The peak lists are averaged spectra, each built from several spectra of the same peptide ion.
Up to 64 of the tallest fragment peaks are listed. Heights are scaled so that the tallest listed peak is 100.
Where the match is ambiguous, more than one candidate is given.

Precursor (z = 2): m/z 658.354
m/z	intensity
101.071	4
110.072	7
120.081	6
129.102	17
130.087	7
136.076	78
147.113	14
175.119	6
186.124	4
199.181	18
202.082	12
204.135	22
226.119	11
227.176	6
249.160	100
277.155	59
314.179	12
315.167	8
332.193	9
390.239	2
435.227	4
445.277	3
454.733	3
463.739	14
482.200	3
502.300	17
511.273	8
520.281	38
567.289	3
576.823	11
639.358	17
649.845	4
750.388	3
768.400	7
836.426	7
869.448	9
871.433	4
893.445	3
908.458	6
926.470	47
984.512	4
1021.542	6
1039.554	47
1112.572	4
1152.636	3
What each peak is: a2 = 249.160; immonium Y = 136.076; b2 = 277.155; y10 = 1039.554; y9 = 926.470; y10 2+ = 520.281; y2 = 204.135; internal LL-CO = 199.181; y5 = 502.300; y6 = 639.358; y1-H2O = 129.102; y1 = 147.113; y9 2+ = 463.739; y3-H2O = 314.179; y11 2+ = 576.823; y3 = 332.193; y8 = 869.448; y3-NH3 = 315.167; y10-H2O 2+ = 511.273; y7 = 768.400; y1-NH3 = 130.087; immonium H = 110.072; y10-H2O = 1021.542; y9-H2O = 908.458; internal LL = 227.176; b10 = 1112.572; b9 = 984.512; immonium Q = 101.071; prec-NH3 2+ = 649.845; y8 2+ = 435.227; y2-H2O = 186.124; b8 = 871.433; y11 = 1152.636; y4 = 445.277; y7-H2O = 750.388; y9-H2O 2+ = 454.733; b3 = 390.239
Candidates:
- YLLGTEHGIQGK - 99%
PTMs: none | Molecular formula: C59H94N16O18 | Monoisotopic mass: 1314.6932 Da | Intensity explained: 92% | From protein: Respiratory nitrate reductase 1 alpha chain (narG, P09152) | Protein positions: 731-742 | Residues the ladder does not order: none

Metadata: In terms of species, the sample is from Escherichia coli. Ion dissociation was performed by HCD.